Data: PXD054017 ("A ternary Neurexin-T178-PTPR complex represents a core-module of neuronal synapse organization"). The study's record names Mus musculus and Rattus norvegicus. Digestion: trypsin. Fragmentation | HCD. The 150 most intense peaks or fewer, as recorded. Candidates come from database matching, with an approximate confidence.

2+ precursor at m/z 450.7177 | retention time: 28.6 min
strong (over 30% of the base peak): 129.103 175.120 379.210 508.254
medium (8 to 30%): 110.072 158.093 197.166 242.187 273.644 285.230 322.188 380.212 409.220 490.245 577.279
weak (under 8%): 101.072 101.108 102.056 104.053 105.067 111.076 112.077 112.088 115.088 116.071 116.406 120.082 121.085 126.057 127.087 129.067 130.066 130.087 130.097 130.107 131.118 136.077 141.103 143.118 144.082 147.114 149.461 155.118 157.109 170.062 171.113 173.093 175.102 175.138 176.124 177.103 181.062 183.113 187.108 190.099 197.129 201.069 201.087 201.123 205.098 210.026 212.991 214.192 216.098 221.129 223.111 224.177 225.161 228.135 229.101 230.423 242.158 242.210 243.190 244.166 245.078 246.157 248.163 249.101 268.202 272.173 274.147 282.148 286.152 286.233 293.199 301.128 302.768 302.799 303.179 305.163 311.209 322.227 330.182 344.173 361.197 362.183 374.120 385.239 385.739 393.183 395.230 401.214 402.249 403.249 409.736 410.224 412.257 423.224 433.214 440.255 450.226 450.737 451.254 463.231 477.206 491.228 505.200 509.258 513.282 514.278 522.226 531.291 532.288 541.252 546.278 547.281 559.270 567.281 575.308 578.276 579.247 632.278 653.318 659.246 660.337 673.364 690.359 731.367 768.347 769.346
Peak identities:
- 175.120: y1 +R
- 322.188: y2 +F
- 379.210: y3 +G
- 508.254: y4 +E
- 659.246: y5 +C[Trioxidation]
- 242.187: b2 +KI
- 393.183: b3 +C[Trioxidation]
- 522.226: b4 +E
- 579.247: b5 +G
- 157.109: y1-H2O
- 158.093: y1-NH3
- 305.163: y2-NH3
- 361.197: y3-H2O
- 362.183: y3-NH3
- 490.245: y4-H2O
- 491.228: y4-NH3
- 224.177: b2-H2O
- 225.161: b2-NH3
- 505.200: b4-NH3
- 101.108: a1
- 214.192: a2
- 177.103: internal-GF-CO
- 205.098: internal-GF
- 102.056: Imm-E
- 112.088: Imm-R-NH3
- 120.082: Imm-F
- 121.085: Imm-F 13C
- 176.124: y1 13C
- 243.190: b2 13C
- 380.212: y3 13C
- 509.258: y4 13C
Matches: {"KIC[Trioxidation]EGFR": 0.90}
Molecular formula: C37H61N11O13S | Calculated mass: 899.4171 Da | Explained intensity: 45% | Cleavages seen: 5 of 6 | Order taken from the database: K1-I2